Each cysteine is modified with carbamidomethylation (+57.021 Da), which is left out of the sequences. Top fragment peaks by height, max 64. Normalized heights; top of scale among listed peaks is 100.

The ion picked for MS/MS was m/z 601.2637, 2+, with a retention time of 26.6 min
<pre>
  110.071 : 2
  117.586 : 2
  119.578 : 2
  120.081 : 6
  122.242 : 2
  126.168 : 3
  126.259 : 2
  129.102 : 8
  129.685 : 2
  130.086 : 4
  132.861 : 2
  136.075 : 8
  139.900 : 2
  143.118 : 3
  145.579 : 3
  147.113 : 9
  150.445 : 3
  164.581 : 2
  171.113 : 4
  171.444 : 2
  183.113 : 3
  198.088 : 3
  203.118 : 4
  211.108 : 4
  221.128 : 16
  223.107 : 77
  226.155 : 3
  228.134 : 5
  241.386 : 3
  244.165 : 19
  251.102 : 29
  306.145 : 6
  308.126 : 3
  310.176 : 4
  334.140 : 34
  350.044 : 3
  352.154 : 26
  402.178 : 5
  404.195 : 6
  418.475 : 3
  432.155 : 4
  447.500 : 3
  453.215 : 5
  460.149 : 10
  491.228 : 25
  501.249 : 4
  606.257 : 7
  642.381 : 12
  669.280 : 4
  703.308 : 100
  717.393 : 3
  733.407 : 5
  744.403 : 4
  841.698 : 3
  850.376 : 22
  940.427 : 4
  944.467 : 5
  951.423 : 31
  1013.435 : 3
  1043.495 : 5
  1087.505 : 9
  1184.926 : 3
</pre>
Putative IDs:
#1 SYTFPDSCPK	secure
Mods: only the fixed ones
Molecular formula: C53H76N12O18S
Theoretical neutral mass: 1200.5121 Da
Precursor error: +0.6 ppm
Share of listed intensity explained: 71%
Backbone bonds with an ion: 8 of 9
Protein: Chloramphenicol acetyltransferase (Fjoh_0863, A5FLL8)
Protein's organism: Flavobacterium johnsoniae
Precursor neutral mass: 1200.513 Da
Residues the ladder does not order: S1-Y2
Peak labels:
<pre>
  110.071 : 2 = unknown
  117.586 : 2 = unknown
  119.578 : 2 = unknown
  120.081 : 6 = imm(F)
  122.242 : 2 = unknown
  126.168 : 3 = unknown
  126.259 : 2 = unknown
  129.102 : 8 = y1-18
  129.685 : 2 = unknown
  130.086 : 4 = y1-17
  132.861 : 2 = unknown
  136.075 : 8 = imm(Y)
  139.900 : 2 = unknown
  143.118 : 3 = unknown
  145.579 : 3 = unknown
  147.113 : 9 = y1
  150.445 : 3 = unknown
  164.581 : 2 = unknown
  171.113 : 4 = unknown
  171.444 : 2 = unknown
  183.113 : 3 = unknown
  198.088 : 3 = unknown
  203.118 : 4 = unknown
  211.108 : 4 = unknown
  221.128 : 16 = unknown
  223.107 : 77 = a2
  226.155 : 3 = y2-18
  228.134 : 5 = unknown
  241.386 : 3 = unknown
  244.165 : 19 = y2
  251.102 : 29 = b2
  306.145 : 6 = unknown
  308.126 : 3 = unknown
  310.176 : 4 = unknown
  334.140 : 34 = b3-18
  350.044 : 3 = unknown
  352.154 : 26 = b3
  402.178 : 5 = unknown
  404.195 : 6 = y3
  418.475 : 3 = unknown
  432.155 : 4 = unknown
  447.500 : 3 = unknown
  453.215 : 5 = unknown
  460.149 : 10 = internal-PDSC
  491.228 : 25 = y4
  501.249 : 4 = unknown
  606.257 : 7 = y5
  642.381 : 12 = unknown
  669.280 : 4 = unknown
  703.308 : 100 = y6
  717.393 : 3 = unknown
  733.407 : 5 = unknown
  744.403 : 4 = unknown
  841.698 : 3 = unknown
  850.376 : 22 = y7
  940.427 : 4 = unknown
  944.467 : 5 = unknown
  951.423 : 31 = y8
  1013.435 : 3 = unknown
  1043.495 : 5 = unknown
  1087.505 : 9 = unknown
  1184.926 : 3 = unknown
</pre>

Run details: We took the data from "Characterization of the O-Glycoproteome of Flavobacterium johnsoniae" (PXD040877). Taxonomy: Flavobacterium johnsoniae UW101. Protease for the digest: trypsin. The data come from Orbitrap Fusion Lumos.